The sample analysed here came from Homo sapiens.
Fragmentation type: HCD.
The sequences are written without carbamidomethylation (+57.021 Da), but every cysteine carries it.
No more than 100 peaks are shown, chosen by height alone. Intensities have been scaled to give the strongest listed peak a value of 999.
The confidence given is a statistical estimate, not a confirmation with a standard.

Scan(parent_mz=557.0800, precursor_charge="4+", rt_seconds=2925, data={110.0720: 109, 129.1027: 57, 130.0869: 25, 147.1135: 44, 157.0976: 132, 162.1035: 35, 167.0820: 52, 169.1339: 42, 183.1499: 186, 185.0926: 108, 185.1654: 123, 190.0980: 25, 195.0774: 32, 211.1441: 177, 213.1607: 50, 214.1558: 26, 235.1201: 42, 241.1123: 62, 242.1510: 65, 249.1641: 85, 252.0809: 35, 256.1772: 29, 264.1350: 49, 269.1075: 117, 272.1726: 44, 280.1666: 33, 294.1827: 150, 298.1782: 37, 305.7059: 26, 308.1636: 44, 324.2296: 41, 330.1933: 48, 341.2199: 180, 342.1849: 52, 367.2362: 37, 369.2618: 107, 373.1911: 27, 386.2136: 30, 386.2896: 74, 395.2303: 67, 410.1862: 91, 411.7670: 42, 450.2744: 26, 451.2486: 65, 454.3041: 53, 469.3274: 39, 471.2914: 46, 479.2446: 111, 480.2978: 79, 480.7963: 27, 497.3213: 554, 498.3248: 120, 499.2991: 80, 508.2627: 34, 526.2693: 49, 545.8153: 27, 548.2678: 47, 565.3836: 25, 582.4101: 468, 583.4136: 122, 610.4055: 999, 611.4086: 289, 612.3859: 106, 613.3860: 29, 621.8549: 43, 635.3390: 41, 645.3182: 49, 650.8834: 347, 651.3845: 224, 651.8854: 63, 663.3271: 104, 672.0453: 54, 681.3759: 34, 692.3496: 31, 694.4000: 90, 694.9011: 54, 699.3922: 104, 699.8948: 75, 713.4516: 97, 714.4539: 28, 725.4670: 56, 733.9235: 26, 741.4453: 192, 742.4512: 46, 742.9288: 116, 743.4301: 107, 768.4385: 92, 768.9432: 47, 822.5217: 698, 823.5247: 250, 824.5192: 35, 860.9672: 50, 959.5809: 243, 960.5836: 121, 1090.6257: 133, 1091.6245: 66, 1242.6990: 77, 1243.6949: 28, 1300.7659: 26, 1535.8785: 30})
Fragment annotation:
m/z 272.17: y2+ +PR
m/z 386.21: y3+ +N
m/z 499.30: y4+ +L
m/z 612.39: y5+ +I
m/z 725.47: y6+ +L
m/z 822.52: y7+ +P
m/z 411.77: y7++
m/z 959.58: y8+ +H
m/z 480.30: y8++
m/z 1090.63: y9+ +M
m/z 545.82: y9++
m/z 1300.77: y11+ +PI
m/z 650.88: y11++
m/z 694.40: y12++ +S
m/z 742.93: y13++ +P
m/z 256.18: b2+ +RV
m/z 369.26: b3+ +I
m/z 497.32: b4+ +Q
m/z 249.16: b4++
m/z 610.41: b5+ +L
m/z 305.71: b5++
m/z 741.45: b6+ +M
m/z 733.92: y13-H2O++
m/z 469.33: a4+
m/z 582.41: a5+
m/z 713.45: a6+
m/z 157.10: internal PS-CO
m/z 167.08: internal PS-H2O
m/z 183.15: internal PI-CO
m/z 185.09: internal PS
m/z 185.17: internal VI-CO
m/z 211.14: internal PI
m/z 213.16: internal VI
m/z 214.16: internal IQ-CO
m/z 235.12: internal HP
m/z 241.11: internal MH-CO
m/z 242.15: internal IQ
m/z 269.11: internal MH
m/z 280.17: internal SPI-H2O
m/z 298.18: internal SPI
m/z 324.23: internal PLI
m/z 341.22: internal VIQ
m/z 342.18: internal LMP
m/z 373.19: internal QLM
m/z 395.23: internal PSPI
m/z 454.30: internal VIQL
m/z 479.24: internal PIMH
m/z 526.27: internal PSPIM
m/z 663.33: internal PSPIMH
m/z 110.07: imm(H)
m/z 480.80: y8++ isotope
m/z 498.32: b4+ isotope
m/z 583.41: a5+ isotope
m/z 611.41: b5+ isotope
m/z 613.39: y5+ isotope
m/z 651.38: y11++ isotope
m/z 651.89: y11++ 2nd isotope
m/z 694.90: y12++ isotope
m/z 714.45: a6+ isotope
m/z 742.45: b6+ isotope
m/z 743.43: y13++ isotope
m/z 823.52: y7+ isotope
m/z 960.58: y8+ isotope
m/z 1091.62: y9+ isotope
Proposed peptide: RVIQLMPSPIMHPLILNPR - probable
Modifications: none
Elemental formula: C101H173N29O23S2
Theoretical neutral mass: 2224.2701 Da
Error: +9.4 ppm
Neutral mass: 2224.291 Da
Order taken from the database: R1-V2, P9-I10, P18-R19